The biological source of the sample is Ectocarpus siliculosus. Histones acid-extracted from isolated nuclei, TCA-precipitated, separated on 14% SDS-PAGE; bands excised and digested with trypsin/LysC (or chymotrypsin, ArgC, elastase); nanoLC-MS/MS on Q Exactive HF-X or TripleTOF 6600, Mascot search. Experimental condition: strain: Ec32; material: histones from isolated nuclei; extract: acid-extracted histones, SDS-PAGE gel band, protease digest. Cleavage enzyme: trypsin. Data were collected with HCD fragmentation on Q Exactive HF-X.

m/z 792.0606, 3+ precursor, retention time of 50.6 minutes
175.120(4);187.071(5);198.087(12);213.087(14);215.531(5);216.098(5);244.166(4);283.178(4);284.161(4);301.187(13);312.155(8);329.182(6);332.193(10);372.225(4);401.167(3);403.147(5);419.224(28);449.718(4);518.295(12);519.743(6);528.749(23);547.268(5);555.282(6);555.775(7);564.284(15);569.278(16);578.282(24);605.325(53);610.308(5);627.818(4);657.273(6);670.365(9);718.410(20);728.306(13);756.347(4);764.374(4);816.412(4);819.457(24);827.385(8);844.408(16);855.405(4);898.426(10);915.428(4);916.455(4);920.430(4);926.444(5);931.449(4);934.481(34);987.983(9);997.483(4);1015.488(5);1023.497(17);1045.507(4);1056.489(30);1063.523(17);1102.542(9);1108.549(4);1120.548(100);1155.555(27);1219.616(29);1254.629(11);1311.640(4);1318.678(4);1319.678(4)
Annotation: 1120.548 is y12 | 605.325 is y7 | 934.481 is y10 | 1056.489 is b10 | 1219.616 is y13 | 419.224 is y5 | 1155.555 is b11 | 819.457 is y9 | 578.282 is b11²⁺ | 528.749 is b10²⁺ | 718.410 is y8 | 1023.497 is y20²⁺ | 1063.523 is y11 | 844.408 is b8 | 569.278 is b11-H2O²⁺ | 213.087 is internal-PD | 301.187 is a4 | 198.087 is b3-H2O | 518.295 is y6 | 1254.629 is b12 | 332.193 is y4 | 987.983 is y19²⁺ | 1102.542 is y12-H2O | 312.155 is internal-PDV | 827.385 is b8-NH3 | 329.182 is b4 | 519.743 is b10-H2O²⁺ | 187.071 is internal-GE | 216.098 is b3 | 610.308 is y13²⁺ | 403.147 is internal-GEDT | 1108.549 is y22²⁺ | 627.818 is b12²⁺ | 1319.678 is y14 iso1 | 816.412 is a8 | 1318.678 is y14 | 1311.640 is b13 | 1045.507 is y11-H2O | 920.430 is b18-NH3²⁺ | 401.167 is internal-VGED
Likeliest peptide: GTGLANR[Methyl]C[Carbamidomethyl]PDVVGEDTISVSGGAK - 0.99
Modifications: methylation on R7 and carbamidomethylation on C8
Monoisotopic mass: 2373.1594 Da
Precursor error: +0.2 ppm
Intensity explained: 82%
Bonds covered: 16 of 23
Protein match: Manganese stabilising protein (PsbO, D8LG03)
Location: 93-116
Order not fixed by the main ion series: G1-T2, N6-C8, P9-D10, G21-K24